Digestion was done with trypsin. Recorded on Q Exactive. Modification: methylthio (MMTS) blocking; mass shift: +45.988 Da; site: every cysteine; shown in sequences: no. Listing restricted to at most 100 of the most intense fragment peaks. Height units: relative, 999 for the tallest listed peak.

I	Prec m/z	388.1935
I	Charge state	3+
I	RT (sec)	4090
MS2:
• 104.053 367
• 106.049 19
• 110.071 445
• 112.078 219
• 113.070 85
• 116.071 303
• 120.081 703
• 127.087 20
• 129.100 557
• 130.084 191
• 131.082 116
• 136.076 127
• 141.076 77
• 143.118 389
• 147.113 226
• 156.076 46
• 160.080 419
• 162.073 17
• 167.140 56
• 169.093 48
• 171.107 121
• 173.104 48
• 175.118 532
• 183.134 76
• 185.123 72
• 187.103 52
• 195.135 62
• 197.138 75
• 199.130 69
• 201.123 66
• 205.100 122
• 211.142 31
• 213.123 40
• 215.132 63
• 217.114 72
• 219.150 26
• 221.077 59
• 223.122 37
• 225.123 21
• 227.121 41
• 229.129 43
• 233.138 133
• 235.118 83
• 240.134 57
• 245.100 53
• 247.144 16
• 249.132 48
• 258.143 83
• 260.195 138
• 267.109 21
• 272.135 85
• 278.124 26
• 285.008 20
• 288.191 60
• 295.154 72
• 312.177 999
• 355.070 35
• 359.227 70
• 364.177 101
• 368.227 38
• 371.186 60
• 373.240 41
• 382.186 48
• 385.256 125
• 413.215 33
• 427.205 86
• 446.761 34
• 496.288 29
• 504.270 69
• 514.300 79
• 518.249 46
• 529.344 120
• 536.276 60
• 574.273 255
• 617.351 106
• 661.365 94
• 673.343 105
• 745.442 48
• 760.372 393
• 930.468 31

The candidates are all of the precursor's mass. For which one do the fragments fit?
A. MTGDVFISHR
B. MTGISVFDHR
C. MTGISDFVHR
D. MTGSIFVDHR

Answer B: MTGISVFDHR. The counts of b and y ions that match are 3 for A, 7 for B, 5 for C and 5 for D.

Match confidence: 99%
Peak annotations: {"y2": 312.18, "imm F": 120.08, "y1": 175.12, "imm H": 110.07, "y6": 760.37, "imm M": 104.05, "y4": 574.27, "a2": 205.10, "y5": 673.34, "y3": 427.21, "internal-GIS": 258.14, "y2-NH3": 295.15, "internal-IS": 201.12, "internal-GIS-H2O": 240.13, "precursor-H2O(3+)": 382.19, "y8": 930.47, "internal-VF-CO": 219.15, "internal-VF": 247.14}